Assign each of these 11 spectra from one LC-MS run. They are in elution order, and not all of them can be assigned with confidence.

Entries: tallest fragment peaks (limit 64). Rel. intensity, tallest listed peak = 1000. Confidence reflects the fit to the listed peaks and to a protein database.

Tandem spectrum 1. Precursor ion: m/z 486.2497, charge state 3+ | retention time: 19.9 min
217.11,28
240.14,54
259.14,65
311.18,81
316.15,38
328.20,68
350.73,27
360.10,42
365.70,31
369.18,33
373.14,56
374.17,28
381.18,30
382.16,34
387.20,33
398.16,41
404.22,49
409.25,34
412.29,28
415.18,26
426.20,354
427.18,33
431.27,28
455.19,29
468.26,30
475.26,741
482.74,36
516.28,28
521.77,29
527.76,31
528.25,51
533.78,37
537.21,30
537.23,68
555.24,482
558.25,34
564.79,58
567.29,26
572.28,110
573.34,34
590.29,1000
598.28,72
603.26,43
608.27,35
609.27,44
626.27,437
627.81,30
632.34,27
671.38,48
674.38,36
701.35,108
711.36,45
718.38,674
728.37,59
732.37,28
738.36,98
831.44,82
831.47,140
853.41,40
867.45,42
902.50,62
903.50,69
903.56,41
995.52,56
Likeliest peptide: QTVDE[Dehydrated]ALKDAQTR
How sure: medium, 65%
Competing matches: QTVD[Dehydrated]EALKDAQTR (very low, 20%)
Too few site-determining ions to place the modification firmly.
Annotation (first sequence): 475.26 = y4; 590.29 = y5 +D; 718.38 = y6 +K; 831.47 = y7 +L; 902.50 = y8 +A; 564.79 = y10++ +DE[Dehydrated]; 555.24 = b5; 626.27 = b6 +A; 867.45 = b8 +LK; 259.14 = y2-NH3; 387.20 = y3-NH3; 572.28 = y5-H2O; 701.35 = y6-NH3; 995.52 = y9-H2O; 311.18 = b3-H2O; 426.20 = b4-H2O; 427.18 = b4-NH3; 537.23 = b5-H2O; 608.27 = b6-H2O; 482.74 = b9-H2O++; 598.28 = a6; 316.15 = internal-TVD; 903.50 = y8 isotope

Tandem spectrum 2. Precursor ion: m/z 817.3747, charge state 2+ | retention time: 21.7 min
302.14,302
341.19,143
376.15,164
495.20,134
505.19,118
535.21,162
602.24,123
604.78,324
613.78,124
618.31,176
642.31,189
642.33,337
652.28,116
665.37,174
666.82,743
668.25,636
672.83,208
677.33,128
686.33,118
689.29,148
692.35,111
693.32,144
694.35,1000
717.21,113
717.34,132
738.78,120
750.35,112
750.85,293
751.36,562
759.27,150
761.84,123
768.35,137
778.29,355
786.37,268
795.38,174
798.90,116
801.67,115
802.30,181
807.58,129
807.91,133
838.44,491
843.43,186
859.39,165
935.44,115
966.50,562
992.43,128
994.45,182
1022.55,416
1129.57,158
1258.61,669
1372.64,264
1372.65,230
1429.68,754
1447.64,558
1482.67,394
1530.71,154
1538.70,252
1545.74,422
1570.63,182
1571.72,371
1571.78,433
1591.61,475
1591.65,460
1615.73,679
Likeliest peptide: SVDPSRPVQYEGGGAD
How sure: high, 99%
Chemical formula: C68H104N20O27; Precursor mass error: -1.9 ppm; Bonds covered: 10 of 15
Annotation: 376.15 = y5; 505.19 = y6 +E; 668.25 = y7 +Y; 992.43 = y10 +PVQ; 666.82 = y13++ +PSR; 1447.64 = y14 +D; 302.14 = b3 +SVD; 642.33 = b6 +PSR; 838.44 = b8 +PV; 966.50 = b9 +Q; 1129.57 = b10 +Y; 1258.61 = b11 +E; 1372.65 = b13 +GG; 1429.68 = b14 +G; 750.85 = b15++ +A; 778.29 = y8-H2O; 1482.67 = b15-H2O; 341.19 = internal-PSR; 665.37 = internal-PSRPVQ

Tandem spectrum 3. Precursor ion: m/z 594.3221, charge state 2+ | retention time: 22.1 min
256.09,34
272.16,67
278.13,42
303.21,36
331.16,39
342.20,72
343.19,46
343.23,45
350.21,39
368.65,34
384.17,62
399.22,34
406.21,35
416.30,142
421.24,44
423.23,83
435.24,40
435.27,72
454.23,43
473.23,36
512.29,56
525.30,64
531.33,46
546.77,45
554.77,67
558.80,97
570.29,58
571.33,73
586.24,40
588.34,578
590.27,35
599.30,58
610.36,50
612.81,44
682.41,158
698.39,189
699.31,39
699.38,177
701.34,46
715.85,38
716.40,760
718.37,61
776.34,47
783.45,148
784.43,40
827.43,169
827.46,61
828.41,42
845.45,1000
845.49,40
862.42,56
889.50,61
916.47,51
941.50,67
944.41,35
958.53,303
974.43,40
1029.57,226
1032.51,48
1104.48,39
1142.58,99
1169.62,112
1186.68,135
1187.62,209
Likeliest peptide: ASALEQGDLKR
How sure: high, 99%
Chemical formula: C49H86N16O18; Precursor mass error: -0.8 ppm; Bonds covered: 9 of 10
Annotation: 303.21 = y2 +KR; 416.30 = y3 +L; 531.33 = y4 +D; 588.34 = y5 +G; 716.40 = y6 +Q; 845.45 = y7 +E; 423.23 = y7++; 958.53 = y8 +L; 1029.57 = y9 +A; 558.80 = y10++ +S; 343.19 = b4; 698.39 = y6-H2O; 699.38 = y6-NH3; 827.43 = y7-H2O; 828.41 = y7-NH3; 941.50 = y8-NH3; 454.23 = b5-H2O; 272.16 = internal-SAL

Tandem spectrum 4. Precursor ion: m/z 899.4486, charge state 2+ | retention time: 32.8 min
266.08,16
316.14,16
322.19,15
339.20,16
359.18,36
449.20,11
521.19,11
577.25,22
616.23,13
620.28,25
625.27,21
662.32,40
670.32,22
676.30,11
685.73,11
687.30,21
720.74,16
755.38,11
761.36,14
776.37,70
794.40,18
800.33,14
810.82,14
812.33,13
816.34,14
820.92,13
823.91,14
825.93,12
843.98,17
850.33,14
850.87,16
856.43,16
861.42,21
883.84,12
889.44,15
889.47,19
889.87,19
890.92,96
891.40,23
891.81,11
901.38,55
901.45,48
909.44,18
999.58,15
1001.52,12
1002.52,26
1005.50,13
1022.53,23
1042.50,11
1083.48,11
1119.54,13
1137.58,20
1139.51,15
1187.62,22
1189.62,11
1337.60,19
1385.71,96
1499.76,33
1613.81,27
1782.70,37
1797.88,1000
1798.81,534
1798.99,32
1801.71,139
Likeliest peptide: SPNNPTGQLINPQDFR
How sure: high, 99%
Chemical formula: C77H120N24O26; Precursor mass error: +1.2 ppm; Bonds covered: 9 of 15
Annotation: 322.19 = y2 +FR; 662.32 = y5 +PQD; 776.37 = y6 +N; 889.44 = y7 +I; 1002.52 = y8 +L; 1187.62 = y10 +GQ; 1385.71 = y12 +PT; 1499.76 = y13 +N; 1613.81 = y14 +N; 909.44 = b9; 1022.53 = b10 +I; 1005.50 = b10-NH3; 1119.54 = b11-NH3; 890.92 = parent-NH3++; 1797.88 = parent

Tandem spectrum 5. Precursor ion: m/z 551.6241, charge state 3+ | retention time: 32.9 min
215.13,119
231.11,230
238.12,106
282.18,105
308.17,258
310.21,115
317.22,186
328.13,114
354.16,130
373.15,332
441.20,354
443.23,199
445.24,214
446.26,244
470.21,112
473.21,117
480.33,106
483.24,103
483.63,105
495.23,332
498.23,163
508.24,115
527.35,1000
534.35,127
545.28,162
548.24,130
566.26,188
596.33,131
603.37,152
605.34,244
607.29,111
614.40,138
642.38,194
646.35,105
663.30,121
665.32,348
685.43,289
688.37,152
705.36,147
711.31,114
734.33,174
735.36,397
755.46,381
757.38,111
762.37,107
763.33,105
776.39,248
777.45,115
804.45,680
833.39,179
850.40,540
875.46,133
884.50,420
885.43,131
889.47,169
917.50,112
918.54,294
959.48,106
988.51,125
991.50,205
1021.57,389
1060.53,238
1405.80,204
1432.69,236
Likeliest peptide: EFNAVAHELDPIVAK
How sure: fairly high, 90%
Chemical formula: C75H117N19O23; Precursor mass error: -3.9 ppm; Bonds covered: 6 of 14
Annotation: 317.22 = y3 +VAK; 527.35 = y5 +PI; 642.38 = y6 +D; 755.46 = y7 +L; 884.50 = y8 +E; 1021.57 = y9 +H; 373.15 = b3-H2O; 441.20 = b8-NH3++; 308.17 = internal-VAH; 310.21 = internal-PIV

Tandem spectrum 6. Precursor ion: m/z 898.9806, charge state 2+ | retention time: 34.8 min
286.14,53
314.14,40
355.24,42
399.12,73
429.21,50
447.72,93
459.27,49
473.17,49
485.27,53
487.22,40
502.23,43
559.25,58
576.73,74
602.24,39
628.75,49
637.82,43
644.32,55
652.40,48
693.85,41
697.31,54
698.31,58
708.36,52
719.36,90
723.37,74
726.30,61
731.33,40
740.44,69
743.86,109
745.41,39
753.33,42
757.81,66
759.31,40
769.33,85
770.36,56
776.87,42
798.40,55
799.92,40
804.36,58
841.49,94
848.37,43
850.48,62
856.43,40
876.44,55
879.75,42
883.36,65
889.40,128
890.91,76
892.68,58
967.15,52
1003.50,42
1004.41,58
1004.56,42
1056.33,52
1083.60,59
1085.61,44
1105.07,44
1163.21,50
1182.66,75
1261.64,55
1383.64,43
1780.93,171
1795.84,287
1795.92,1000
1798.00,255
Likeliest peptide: VGDNTGAVELTPVAVAAGR
How sure: medium, 65%
Annotation: 740.44 = y8; 841.49 = y9 +T; 1083.60 = y11 +EL; 1182.66 = y12 +V; 487.22 = b5; 697.31 = b8-NH3

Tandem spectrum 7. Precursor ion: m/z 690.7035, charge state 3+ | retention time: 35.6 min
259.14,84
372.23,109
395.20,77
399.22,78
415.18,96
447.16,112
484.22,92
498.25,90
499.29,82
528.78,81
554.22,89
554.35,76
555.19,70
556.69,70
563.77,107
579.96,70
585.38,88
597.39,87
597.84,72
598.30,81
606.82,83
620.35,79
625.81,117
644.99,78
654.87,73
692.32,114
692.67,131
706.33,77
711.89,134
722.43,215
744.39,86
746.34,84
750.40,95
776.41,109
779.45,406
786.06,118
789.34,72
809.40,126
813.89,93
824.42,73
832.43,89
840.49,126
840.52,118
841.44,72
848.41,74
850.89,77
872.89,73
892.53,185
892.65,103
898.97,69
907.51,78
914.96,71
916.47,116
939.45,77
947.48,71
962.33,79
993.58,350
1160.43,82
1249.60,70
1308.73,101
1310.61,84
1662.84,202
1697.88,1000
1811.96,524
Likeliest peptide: [Carbamyl]-SKIFEDNSLTIGHTPLVR
How sure: low, 55%
Competing matches: SK[Carbamyl]IFEDNSLTIGHTPLVR (very low, 35%)
Too few site-determining ions to place the modification firmly.
Annotation (first sequence): 585.38 = y5; 722.43 = y6 +H; 779.45 = y7 +G; 892.53 = y8 +I; 993.58 = y9 +T; 711.89 = y13++; 776.41 = y14++ +E; 1811.96 = y16 +IF; 259.14 = b2 +[Carbamyl]-SK; 372.23 = b3 +I; 898.97 = b16++; 841.44 = y15-NH3++; 746.34 = b6-NH3

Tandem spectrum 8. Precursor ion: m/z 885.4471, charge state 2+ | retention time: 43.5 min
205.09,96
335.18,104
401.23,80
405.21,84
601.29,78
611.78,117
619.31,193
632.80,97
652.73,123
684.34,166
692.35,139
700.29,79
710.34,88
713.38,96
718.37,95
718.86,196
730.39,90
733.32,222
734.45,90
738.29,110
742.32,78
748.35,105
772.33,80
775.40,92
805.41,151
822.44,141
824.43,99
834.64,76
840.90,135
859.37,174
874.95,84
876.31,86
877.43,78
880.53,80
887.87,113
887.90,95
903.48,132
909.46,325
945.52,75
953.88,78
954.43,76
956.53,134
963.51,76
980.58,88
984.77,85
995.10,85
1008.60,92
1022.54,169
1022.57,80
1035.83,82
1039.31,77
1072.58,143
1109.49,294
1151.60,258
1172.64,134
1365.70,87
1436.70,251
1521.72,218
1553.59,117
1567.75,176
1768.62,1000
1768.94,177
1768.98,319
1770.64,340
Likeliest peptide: GYLADVELSKIGSFEAA
How sure: high, 99%
Chemical formula: C80H124N18O27; Precursor mass error: -4.9 ppm; Bonds covered: 8 of 16
Annotation: 822.44 = y8; 909.46 = y9 +S; 1022.54 = y10 +L; 1151.60 = y11 +E; 1365.70 = y13 +DV; 1436.70 = y14 +A; 718.86 = y14++; 775.40 = y15++ +L; 405.21 = b4; 619.31 = b6 +DV; 748.35 = b7 +E; 805.41 = b15++; 710.34 = y14-NH3++; 601.29 = b6-H2O

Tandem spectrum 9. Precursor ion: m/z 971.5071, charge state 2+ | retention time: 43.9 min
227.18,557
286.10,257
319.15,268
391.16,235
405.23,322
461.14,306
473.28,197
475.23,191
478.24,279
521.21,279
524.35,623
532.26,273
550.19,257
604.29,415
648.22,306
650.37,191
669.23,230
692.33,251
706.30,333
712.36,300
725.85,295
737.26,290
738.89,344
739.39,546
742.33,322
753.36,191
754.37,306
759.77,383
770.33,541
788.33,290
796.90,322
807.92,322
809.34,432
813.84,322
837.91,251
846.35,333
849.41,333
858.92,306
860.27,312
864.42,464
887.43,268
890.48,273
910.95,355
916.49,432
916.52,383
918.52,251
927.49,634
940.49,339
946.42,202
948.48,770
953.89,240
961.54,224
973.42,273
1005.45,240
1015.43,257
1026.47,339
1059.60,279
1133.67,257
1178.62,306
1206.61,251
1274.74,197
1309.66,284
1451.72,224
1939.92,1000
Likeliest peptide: LIYTASDLKVGLFQDTSA
How sure: low, 55%
Annotation: 521.21 = y5; 1178.62 = y11; 1451.72 = y14 +ASD; 227.18 = b2 +LI; 1274.74 = b12; 849.41 = y16-H2O++; 473.28 = b4-H2O

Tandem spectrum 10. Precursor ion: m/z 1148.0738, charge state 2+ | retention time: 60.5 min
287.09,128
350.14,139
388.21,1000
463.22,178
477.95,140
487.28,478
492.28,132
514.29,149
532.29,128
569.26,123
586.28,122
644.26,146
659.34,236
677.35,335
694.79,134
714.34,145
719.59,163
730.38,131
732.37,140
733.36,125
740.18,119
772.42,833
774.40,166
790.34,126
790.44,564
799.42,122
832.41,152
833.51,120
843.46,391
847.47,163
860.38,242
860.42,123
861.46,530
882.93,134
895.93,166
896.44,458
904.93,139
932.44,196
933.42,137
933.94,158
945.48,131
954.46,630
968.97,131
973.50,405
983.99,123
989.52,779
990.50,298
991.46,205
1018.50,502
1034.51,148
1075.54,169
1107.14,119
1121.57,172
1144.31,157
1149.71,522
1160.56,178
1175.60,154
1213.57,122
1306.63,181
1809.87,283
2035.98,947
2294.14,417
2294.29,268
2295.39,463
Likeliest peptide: AYDLLTLAQGEFQADTAVAGLQ
How sure: high, 99%
Chemical formula: C102H159N25O35; Precursor mass error: -4.4 ppm; Bonds covered: 12 of 21
Annotation: 388.21 = y4; 487.28 = y5 +V; 774.40 = y8 +DTA; 973.50 = y10 +QA; 1306.63 = y13 +GEF; 350.14 = b3 +AYD; 463.22 = b4 +L; 677.35 = b6 +LT; 790.44 = b7 +L; 861.46 = b8 +A; 989.52 = b9 +Q; 1175.60 = b11 +GE; 2035.98 = b20; 659.34 = b6-H2O; 772.42 = b7-H2O; 843.46 = b8-H2O

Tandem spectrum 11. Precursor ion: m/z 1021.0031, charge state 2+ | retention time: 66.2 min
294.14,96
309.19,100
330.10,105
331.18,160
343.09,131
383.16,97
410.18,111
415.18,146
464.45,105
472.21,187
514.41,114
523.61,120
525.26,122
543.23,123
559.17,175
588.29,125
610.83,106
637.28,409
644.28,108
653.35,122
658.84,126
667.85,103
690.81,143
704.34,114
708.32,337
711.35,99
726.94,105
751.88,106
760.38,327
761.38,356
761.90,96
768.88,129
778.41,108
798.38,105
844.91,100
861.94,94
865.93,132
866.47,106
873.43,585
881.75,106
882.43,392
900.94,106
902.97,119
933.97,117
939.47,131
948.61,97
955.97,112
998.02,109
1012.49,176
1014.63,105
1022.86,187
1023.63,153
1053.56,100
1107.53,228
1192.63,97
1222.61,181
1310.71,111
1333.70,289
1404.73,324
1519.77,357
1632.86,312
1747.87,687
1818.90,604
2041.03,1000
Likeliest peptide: LHIGLEDVDDLIADLDAGF
How sure: fairly high, 90%
Chemical formula: C91H141N21O32; Precursor mass error: -6.6 ppm; Bonds covered: 8 of 18
Annotation: 294.14 = y3 +AGF; 637.28 = y6 +DLD; 708.32 = y7 +A; 778.41 = b7; 1107.53 = b10 +VDD; 1333.70 = b12 +LI; 1404.73 = b13 +A; 1519.77 = b14 +D; 760.38 = b14++; 1632.86 = b15 +L; 1747.87 = b16 +D; 1818.90 = b17 +A; 900.94 = b17-H2O++; 1012.49 = parent-NH3++; 415.18 = internal-GLED

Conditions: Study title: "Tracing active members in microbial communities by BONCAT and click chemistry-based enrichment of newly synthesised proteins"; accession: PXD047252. The study covers Saccharomyces cerevisiae and Escherichia coli str. K-12 substr. W3110. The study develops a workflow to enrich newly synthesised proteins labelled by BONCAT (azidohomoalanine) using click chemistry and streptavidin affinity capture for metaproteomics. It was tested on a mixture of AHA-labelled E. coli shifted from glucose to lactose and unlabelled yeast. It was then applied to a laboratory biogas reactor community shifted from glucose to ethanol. Sample conditions: extract: newly synthesised protein eluate (amino acid-blocked streptavidin beads). Enzyme: trypsin. What were the spectra measured on? Bruker Daltonics timsTOF series.